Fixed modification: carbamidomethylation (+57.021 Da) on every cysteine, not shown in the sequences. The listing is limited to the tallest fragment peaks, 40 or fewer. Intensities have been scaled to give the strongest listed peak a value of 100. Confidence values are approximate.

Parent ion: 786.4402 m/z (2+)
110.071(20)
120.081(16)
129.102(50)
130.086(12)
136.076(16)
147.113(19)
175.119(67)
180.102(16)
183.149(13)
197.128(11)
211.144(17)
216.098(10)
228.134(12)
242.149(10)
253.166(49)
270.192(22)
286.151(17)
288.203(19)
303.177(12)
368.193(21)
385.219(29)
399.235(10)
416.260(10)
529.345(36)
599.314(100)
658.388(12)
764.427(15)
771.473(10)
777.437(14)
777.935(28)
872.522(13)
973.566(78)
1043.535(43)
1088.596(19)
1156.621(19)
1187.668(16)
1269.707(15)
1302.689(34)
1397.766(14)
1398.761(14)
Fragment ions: 175.119 [y1], 303.177 [y2], 416.260 [y3], 529.345 [y4], 658.388 [y5], 771.473 [y6], 872.522 [y7], 973.566 [y8], 1088.596 [y9], 1187.668 [y10], 1302.689 [y11], 270.192 [b2], 385.219 [b3], 599.314 [b5], 1043.535 [b9], 1156.621 [b10], 1269.707 [b11], 1397.766 [b12], 286.151 [y2-NH3], 399.235 [y3-NH3], 253.166 [b2-NH3], 368.193 [b3-NH3], 777.437 [precursor-H2O++], 777.935 [precursor-NH3++], 242.149 [internal LQ], 1398.761 [b12 iso1]
Assignment: LRDVDTTIELLQR
Chance of being right: 99%
Modified residues: none; Molecular formula: C67H118N20O23; Theoretical neutral mass: 1570.8679 Da; Explained intensity: 74%; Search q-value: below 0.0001; Source protein: UDP-N-acetylglucosamine 1-carboxyvinyltransferase (murA, B6EMB5); Location: 48-60; Protein's organism: Aliivibrio salmonicida; Residues the ladder does not order: L1-R2

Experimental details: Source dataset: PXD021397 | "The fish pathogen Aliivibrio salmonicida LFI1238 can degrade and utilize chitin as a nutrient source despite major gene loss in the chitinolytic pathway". The sample was taken from Aliivibrio salmonicida LFI1238. Sample conditions: strain: LFI1238; medium: minimal medium with 1% beta-chitin as sole carbon source; time: mid-exponential phase. Digested with trypsin. Acquisition: HCD on Q Exactive.